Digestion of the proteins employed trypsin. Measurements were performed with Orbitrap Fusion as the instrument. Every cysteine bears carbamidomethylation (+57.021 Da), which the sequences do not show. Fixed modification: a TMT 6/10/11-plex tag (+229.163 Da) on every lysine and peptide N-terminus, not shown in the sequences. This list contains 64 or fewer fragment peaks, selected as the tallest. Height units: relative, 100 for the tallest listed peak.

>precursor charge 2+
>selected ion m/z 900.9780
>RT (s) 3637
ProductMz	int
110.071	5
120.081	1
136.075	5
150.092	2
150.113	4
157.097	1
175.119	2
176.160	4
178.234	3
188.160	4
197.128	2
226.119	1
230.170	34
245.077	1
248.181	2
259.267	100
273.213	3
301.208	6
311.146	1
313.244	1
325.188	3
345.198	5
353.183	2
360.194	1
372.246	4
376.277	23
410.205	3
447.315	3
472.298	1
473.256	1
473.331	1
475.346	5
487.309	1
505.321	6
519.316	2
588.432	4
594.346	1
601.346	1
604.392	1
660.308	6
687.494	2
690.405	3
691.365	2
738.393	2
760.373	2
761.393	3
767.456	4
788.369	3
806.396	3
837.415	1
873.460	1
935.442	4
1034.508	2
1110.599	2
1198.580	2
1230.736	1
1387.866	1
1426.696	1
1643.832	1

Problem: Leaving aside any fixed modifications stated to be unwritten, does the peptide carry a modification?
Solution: The answer is yes: deamidation on N5.

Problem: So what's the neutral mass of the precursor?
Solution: That works out to 1799.941 Da: (m/z − 1.00728) × 2.

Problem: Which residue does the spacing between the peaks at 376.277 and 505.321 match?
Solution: Observed 129.044, residue mass 129.043, matched to glutamate (E).

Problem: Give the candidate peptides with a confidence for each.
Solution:
1) AAFGN(deam)DEVYVEK (confidence 0.98)

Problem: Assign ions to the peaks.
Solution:
y1+: 376.277
y2+: 505.321
y3+: 604.392
y4+: 767.456
y7+: 1110.599
b1+: 301.208
b2+: 372.246
b3+: 519.316
b5+: 691.365
b6+: 806.396
b7+: 935.442
b8+: 1034.508
y2-H2O+: 487.309
a1+: 273.213
immonium F: 120.081
immonium Y: 136.075
whole tag: 230.170

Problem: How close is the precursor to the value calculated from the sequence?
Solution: +3.7 ppm, based on a calculated m/z of 900.9746.

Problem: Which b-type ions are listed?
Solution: b1, b2, b3, b5, b6, b7 and b8.

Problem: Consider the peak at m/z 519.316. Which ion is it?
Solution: The peak at m/z 519.316 comes from b3+, that is, the first 3 residues (AAF), charge 1+.